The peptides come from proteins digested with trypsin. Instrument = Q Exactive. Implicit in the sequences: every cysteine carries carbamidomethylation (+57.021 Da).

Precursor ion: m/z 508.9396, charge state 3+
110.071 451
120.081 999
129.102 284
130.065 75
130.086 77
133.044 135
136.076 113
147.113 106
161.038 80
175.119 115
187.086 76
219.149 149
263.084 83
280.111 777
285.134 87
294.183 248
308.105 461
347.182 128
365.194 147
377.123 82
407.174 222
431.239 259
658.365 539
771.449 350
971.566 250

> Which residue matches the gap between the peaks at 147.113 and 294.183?
Delta = 147.070; match: phenylalanine (F) (residue mass 147.068).

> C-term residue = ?
Lysine, written K.

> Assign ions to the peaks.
[(110.071, "imm(H)"), (120.081, "imm(F)"), (129.102, "y1-H2O+"), (130.086, "y1-NH3+"), (133.044, "a1+"), (147.113, "y1+"), (280.111, "a2+"), (285.134, "int HF"), (294.183, "y2+"), (308.105, "b2+"), (365.194, "int NLH"), (407.174, "b3+"), (431.239, "y3+"), (658.365, "y5+"), (771.449, "y6+"), (971.566, "y8+")]

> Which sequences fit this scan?
1. CFVFSLINLHFK - confident, 99%

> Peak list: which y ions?
y1, y2, y3, y5, y6 and y8.

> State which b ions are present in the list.
b2 and b3.

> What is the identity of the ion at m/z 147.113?
m/z 147.113, ion y1+, the last residue (K), charge 1+.